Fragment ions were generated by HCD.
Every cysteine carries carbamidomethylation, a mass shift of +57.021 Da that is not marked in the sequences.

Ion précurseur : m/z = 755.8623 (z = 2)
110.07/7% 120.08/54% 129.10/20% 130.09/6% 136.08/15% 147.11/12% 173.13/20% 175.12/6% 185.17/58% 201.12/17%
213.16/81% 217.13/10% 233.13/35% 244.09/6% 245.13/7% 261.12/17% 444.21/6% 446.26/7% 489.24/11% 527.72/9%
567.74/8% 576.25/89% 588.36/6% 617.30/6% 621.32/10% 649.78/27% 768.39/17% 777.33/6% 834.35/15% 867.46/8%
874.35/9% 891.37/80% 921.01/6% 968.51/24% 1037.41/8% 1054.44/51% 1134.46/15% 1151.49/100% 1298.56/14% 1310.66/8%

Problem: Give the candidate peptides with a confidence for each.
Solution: VLFPYGGCQGNGNK
Confidence in the match: 99%

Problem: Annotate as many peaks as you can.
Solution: 147.11 y1 | 489.24 y5 | 617.30 y6 | 777.33 y7 | 834.35 y8 | 891.37 y9 | 1054.44 y10 | 527.72 y10²⁺ | 1151.49 y11 | 576.25 y11²⁺ | 1298.56 y12 | 649.78 y12²⁺ | 213.16 b2 | 129.10 y1-H2O | 130.09 y1-NH3 | 874.35 y9-NH3 | 1037.41 y10-NH3 | 1134.46 y11-NH3 | 567.74 y11-NH3²⁺ | 185.17 a2 | 217.13 FP-CO internal | 233.13 PY-CO internal | 245.13 FP internal | 261.12 PY internal | 120.08 imm F | 136.08 imm Y